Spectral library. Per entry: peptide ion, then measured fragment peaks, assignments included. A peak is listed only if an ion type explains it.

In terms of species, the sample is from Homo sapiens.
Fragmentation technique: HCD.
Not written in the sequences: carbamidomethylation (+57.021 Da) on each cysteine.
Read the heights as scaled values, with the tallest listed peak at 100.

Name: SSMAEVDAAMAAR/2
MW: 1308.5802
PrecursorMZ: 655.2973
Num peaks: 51
157.061 6 b2-H2O
158.092 11 y1-NH3
159.076 13 int. DA-CO
173.092 8 int. AE-CO
175.073 12 b2
175.090 18 int. MA-CO
175.119 36 y1
187.072 15 int. DA
187.108 3 int. VD-CO
191.085 3 int. SM-CO
201.069 3 int. SM-H2O
201.086 26 int. AE
201.123 17 int. EV-CO
203.085 23 int. MA
211.108 8 int. EV-H2O
215.103 2 int. VD
219.079 4 int. SM
229.117 2 int. EV
229.130 6 y2-NH3
246.156 6 y2
258.108 17 int. DAA
272.105 3 int. SMA-H2O
274.122 11 int. AAM
286.140 6 int. VDA
288.100 41 b3-H2O
290.118 2 int. SMA
300.166 11 y3-NH3
306.111 19 b3
317.194 11 y3
326.134 7 int. EVD-H2O
332.126 13 int. MAE
344.145 6 int. EVD
345.159 3 int. AAMA
349.153 2 a4
357.177 6 int. VDAA
359.140 7 b4-H2O
377.148 10 b4
389.149 7 int. DAAM
415.183 5 int. AEVD
431.205 11 y4-NH3
448.232 15 y4
458.222 2 y9-H2O^2
506.190 6 b5
519.271 29 y5
590.307 100 y6
705.334 96 y7
804.402 82 y8
915.435 11 y9-H2O
933.446 76 y9
1004.481 68 y10
1135.523 8 y11
P(correct): 99%